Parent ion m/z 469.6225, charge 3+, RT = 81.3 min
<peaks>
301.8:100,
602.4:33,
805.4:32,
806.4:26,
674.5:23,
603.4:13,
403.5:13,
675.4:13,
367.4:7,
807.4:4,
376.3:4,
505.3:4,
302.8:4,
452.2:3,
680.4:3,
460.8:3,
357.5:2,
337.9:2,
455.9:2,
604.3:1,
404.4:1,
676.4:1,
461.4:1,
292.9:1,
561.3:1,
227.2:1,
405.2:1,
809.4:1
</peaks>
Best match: (tmt)-IFALMPEK(tmt), secure, 99%
Theoretical neutral mass: 1405.8409 Da | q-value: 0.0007 | Source protein: Small ribosomal subunit protein mS39 (Ptcd3, Q14C51) | Position in protein: 246-253 | Neutral mass: 1405.846 Da
Fragment ions:
301.8 → y3++
367.4 → y4++
376.3 → y1+
403.5 → b5++
505.3 → y2+
561.3 → b3+
602.4 → y3+
603.4 → y3+ 13C
674.5 → b4+
675.4 → b4+ 13C
805.4 → b5+

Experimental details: The sample under study is from Mus musculus. The study developed a mass spectrometric method to detect selenium incorporated into proteins in place of sulfur, focusing on thermogenic adipose tissue in mice. It examined facultative selenocysteine incorporation at cysteine sites such as UCP1 C253 and the effect of dietary selenium supplementation. Proteolysis was carried out with trypsin. How were the spectra acquired? On LTQ Orbitrap Velos, using CID. Fragments were measured at unit resolution, so match them within 0.5 m/z.